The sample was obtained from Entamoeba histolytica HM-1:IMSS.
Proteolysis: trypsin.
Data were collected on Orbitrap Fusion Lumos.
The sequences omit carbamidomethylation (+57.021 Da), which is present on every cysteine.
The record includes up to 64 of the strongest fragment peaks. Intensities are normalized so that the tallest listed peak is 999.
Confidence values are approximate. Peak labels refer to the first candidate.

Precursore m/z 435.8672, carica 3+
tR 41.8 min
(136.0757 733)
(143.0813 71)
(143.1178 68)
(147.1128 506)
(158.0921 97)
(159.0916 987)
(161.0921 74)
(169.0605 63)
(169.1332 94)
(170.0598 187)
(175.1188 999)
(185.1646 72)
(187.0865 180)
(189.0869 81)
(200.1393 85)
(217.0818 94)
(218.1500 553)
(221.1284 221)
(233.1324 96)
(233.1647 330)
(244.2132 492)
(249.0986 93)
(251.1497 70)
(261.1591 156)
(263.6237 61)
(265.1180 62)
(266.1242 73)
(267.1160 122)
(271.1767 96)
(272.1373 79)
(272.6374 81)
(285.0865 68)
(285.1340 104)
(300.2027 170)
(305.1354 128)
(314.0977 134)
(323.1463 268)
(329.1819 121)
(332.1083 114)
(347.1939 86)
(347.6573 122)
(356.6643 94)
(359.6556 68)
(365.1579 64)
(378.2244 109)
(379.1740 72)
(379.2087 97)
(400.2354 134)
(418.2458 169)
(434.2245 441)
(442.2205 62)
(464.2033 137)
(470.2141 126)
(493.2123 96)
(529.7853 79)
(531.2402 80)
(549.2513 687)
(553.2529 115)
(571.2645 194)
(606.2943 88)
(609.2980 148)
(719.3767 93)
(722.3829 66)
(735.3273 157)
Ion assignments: 147.1128 is y1, 218.1500 is y2, 347.1939 is y3, 434.2245 is y4, 549.2513 is y5, 735.3273 is y6, 323.1463 is b3, 470.2141 is b4, 571.2645 is b5, 379.1740 is b6^2+, 200.1393 is y2-H2O, 329.1819 is y3-H2O, 531.2402 is y5-H2O, 266.1242 is y5-H2O^2+, 359.6556 is y6-NH3^2+, 169.0605 is b2-NH3, 305.1354 is b3-H2O, 553.2529 is b5-H2O, 158.0921 is a2, 442.2205 is a4, 189.0869 is internal SE-CO, 217.0818 is internal SE, 285.1340 is internal HF, 314.0977 is internal DSE-H2O, 332.1083 is internal DSE, 159.0916 is imm W
Candidate sequences:
* GQHFTWDSEAK - 99%
Elemental formula: C58H80N16O19; Precursor mass error: +0.9 ppm; Explained intensity: 47%; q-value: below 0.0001; Protein: Uncharacterized protein (EHI_035430, C4LXX4); Residues: 1453-1463; Organism: Entamoeba histolytica; Precursor neutral mass: 1304.580 Da